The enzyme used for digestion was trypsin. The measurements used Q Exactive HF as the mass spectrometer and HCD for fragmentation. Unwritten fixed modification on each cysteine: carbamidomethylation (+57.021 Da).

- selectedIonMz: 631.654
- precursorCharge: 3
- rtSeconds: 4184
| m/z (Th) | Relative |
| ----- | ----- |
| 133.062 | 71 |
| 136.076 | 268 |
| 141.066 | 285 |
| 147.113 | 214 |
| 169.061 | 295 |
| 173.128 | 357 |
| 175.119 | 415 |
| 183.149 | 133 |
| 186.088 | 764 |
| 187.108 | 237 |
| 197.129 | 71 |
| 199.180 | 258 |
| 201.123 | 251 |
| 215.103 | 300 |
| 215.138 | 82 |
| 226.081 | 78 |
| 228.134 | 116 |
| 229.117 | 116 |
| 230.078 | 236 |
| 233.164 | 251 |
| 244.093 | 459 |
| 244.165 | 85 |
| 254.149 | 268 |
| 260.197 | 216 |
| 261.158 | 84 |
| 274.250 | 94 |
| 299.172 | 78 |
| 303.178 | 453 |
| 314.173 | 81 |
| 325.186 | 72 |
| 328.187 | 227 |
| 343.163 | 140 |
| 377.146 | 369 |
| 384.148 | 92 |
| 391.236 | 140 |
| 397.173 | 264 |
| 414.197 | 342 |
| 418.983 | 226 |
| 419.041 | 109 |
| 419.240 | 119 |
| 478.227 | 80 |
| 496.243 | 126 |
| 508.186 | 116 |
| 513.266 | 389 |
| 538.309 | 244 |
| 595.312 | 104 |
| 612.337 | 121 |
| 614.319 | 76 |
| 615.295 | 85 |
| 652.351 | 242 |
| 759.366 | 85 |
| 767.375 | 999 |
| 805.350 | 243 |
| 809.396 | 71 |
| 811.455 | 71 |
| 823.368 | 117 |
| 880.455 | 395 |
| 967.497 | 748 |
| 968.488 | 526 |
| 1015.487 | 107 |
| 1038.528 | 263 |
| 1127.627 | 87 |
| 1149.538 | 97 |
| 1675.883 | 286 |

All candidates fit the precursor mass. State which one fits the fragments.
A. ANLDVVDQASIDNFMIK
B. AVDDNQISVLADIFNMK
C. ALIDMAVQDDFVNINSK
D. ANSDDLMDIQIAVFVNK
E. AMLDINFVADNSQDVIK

Result: A, ANLDVVDQASIDNFMIK.

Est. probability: 99%
Identified fragments: y1 +K = 147.11, y2 +I = 260.20, y3 +M = 391.24, y4 +F = 538.31, y5 +N = 652.35, y6 +D = 767.38, y7 +I = 880.46, y8 +S = 967.50, y9 +A = 1038.53, b2 +AN = 186.09, b3 +L = 299.17, b4 +D = 414.20, b5 +V = 513.27, b6 +V = 612.34, b2-NH3 = 169.06, b4-NH3 = 397.17, b5-NH3 = 496.24, b6-NH3 = 595.31, internal SI-CO = 173.13, internal DV-CO = 187.11, internal SI = 201.12, internal DV = 215.10, internal NL = 228.13, internal LD = 229.12, internal DN = 230.08, internal DQ = 244.09, internal DVV = 314.17, internal LDV = 328.19, internal NLD = 343.16, internal DNF = 377.15, internal DNFM = 508.19